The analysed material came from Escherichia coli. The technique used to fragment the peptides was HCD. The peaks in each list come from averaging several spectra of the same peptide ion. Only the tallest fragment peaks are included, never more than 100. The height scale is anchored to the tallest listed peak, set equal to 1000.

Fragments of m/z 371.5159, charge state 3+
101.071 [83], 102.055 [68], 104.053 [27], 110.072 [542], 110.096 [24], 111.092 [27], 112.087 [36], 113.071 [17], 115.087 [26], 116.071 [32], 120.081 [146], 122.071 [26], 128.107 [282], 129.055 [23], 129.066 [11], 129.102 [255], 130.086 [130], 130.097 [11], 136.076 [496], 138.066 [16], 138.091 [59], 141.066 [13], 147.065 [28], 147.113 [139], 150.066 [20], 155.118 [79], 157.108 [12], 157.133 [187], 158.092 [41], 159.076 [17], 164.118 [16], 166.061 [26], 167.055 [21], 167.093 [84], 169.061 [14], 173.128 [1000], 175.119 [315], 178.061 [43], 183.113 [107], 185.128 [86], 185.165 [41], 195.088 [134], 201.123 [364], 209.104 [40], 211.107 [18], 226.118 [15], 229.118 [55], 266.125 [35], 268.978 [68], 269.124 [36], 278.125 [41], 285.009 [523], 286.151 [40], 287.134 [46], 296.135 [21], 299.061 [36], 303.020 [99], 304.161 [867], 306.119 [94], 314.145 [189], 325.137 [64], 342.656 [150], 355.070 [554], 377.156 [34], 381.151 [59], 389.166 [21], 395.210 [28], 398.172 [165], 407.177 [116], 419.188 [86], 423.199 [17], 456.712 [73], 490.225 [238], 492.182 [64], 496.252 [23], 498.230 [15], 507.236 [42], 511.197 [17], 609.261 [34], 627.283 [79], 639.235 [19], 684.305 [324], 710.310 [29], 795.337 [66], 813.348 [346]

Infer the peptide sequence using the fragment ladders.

The precursor is at m/z 371.5159, its charge is 3+, and its neutral mass is 1111.526 Da.

y ladder as read from the C-terminus, with water plus a proton (19.018) as the base:
y1 175.119: +156.101 = R
y2 304.161: +129.042 = E
y3 419.188: +115.027 = D
y4 490.225: +71.037 = A
y5 627.283: +137.058 = H
y6 684.305: +57.022 = G
y7 813.348: +129.043 = E
What remains between the final y ion and the whole peptide (MH+)? 299.19 = a gap that this step does not resolve

From these steps alone: [gap 299.19]EGHADER.

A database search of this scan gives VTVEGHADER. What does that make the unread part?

The gap of 299.19 is VTV, calculated 299.185.
Total: 1111.526 Da calculated, 1111.526 Da from the precursor.

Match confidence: secure
Assigned peaks: 102.06 Imm-E, 110.07 Imm-H, 112.09 Imm-R-NH3, 157.11 y1-H2O, 158.09 y1-NH3, 167.09 internal GH-CO, 173.13 a2, 175.12 y1, 183.11 b2-H2O, 195.09 internal GH, 201.12 b2, 209.10 internal HA, 211.11 internal VE-H2O, 229.12 internal VE, 266.13 internal GHA, 286.15 y2-H2O, 287.13 y2-NH3, 304.16 y2, 314.15 y5^2, 342.66 y6^2, 381.15 internal GHAD, 398.17 y7-H2O^2, 407.18 y7^2, 419.19 y3, 423.20 internal VEGH, 456.71 y8^2, 490.23 y4, 498.23 y9-H2O^2, 507.24 y9^2, 627.28 y5, 684.31 y6, 795.34 y7-H2O, 813.35 y7